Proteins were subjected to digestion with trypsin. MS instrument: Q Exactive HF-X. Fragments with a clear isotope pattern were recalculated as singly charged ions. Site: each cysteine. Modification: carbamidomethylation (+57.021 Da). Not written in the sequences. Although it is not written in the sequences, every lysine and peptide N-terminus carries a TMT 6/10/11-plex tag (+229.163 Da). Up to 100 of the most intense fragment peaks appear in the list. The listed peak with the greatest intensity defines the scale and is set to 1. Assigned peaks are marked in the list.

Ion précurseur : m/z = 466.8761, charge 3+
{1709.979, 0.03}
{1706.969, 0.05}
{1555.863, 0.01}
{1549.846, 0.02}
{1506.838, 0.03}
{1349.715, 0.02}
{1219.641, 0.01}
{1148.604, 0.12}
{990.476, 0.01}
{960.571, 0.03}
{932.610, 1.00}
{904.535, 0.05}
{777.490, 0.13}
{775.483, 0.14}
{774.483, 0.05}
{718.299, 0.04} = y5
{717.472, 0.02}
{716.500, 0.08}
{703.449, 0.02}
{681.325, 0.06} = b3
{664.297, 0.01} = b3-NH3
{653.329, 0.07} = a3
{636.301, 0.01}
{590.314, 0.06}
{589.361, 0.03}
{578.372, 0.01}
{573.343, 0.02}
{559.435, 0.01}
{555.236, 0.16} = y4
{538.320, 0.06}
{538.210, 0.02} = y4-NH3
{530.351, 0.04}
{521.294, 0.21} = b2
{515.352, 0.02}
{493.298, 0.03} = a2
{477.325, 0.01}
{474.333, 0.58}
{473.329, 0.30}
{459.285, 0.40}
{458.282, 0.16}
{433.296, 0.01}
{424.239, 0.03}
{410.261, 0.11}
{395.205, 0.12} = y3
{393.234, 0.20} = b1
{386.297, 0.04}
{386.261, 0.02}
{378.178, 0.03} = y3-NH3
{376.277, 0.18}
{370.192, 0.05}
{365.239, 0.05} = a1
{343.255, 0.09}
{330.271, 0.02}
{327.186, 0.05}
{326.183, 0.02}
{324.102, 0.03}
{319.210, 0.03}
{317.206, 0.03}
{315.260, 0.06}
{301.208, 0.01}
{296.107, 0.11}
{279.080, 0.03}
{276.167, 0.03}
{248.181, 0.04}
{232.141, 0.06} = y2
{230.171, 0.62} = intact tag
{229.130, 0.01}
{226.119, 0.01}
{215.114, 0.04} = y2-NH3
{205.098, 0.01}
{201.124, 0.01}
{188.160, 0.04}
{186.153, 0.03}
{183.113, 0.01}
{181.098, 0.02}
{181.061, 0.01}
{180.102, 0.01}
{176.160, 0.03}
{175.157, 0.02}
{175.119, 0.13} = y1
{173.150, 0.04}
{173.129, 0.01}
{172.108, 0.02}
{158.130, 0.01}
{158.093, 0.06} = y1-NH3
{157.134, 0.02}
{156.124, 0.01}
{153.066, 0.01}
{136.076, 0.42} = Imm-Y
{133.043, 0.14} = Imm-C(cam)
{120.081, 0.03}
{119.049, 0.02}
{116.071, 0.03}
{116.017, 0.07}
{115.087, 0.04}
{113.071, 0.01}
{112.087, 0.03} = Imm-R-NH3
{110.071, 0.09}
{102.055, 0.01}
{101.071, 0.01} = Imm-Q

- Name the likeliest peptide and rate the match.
  YQCYCYGR (confident, 99%)

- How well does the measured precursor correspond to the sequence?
  The expected m/z is 466.8759, making the error +0.4 ppm.

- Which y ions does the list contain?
  y1, y2, y3, y4 and y5.

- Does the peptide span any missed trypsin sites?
  No, none.

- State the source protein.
  Fibronectin (FN1, P02751), residues 585 to 592.